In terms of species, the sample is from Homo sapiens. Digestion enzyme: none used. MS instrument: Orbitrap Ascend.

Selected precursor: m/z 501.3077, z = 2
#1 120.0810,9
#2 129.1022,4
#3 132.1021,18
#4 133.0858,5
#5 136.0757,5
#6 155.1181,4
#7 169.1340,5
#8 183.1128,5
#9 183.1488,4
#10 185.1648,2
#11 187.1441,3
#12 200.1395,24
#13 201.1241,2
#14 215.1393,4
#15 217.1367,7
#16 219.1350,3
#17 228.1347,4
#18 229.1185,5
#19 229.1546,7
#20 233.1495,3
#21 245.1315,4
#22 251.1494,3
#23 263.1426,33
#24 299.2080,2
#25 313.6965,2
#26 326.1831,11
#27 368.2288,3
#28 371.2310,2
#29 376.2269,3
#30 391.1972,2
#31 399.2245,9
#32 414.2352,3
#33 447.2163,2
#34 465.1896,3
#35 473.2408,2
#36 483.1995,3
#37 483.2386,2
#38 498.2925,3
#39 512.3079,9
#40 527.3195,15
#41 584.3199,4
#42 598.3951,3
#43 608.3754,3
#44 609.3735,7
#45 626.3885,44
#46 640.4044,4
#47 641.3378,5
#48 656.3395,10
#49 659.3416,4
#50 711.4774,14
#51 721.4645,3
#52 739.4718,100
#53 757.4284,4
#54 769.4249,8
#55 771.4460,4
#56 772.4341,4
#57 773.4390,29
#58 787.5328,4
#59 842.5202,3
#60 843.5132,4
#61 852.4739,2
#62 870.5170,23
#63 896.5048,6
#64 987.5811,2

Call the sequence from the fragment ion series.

Neutral mass 1000.601 Da (precursor m/z 501.3077, 2+).

y-ion series, C-terminus onward, starting at 19.018 (water plus a proton):
y1 132.1021: +113.0843 = L/I
y2 263.1426: +131.0405 = M
y3 376.2269: +113.0843 = L/I
Step from the last y ion to MH+: 625.38 = residues not identified by this step

b series read N-terminus first; origin at a proton (1.007):
b 299.2080: +298.2007 = residues not identified by this step
b 414.2352: +115.0272 = D
b 527.3195: +113.0843 = L/I
b 626.3885: +99.0690 = V
b 739.4718: +113.0833 = L/I
b 870.5170: +131.0452 = M
Delta mass, final b ion to full peptide (MH+ minus water): 113.08 = L/I

The steps fix <298.2007>DLVLML, where a mass stands for residues that they leave open. Leu and Ile weigh the same, so both are written L.

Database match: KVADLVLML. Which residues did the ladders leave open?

298.2007 = KVA (calculated 298.200)
The peptide's calculated mass is 1000.599 Da.

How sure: confident
Fragment matches:
ion	m/z
y1	132.1021
int DL-CO	201.1241
int DL	229.1185
y2-H2O	245.1315
y2	263.1426
b3	299.2080
b6^2+	313.6965
y3	376.2269
int VADL	399.2245
b4	414.2352
b5	527.3195
a6	598.3951
b6-H2O	608.3754
b6	626.3885
a7	711.4774
b7-H2O	721.4645
b7	739.4718
a8	842.5202
b8	870.5170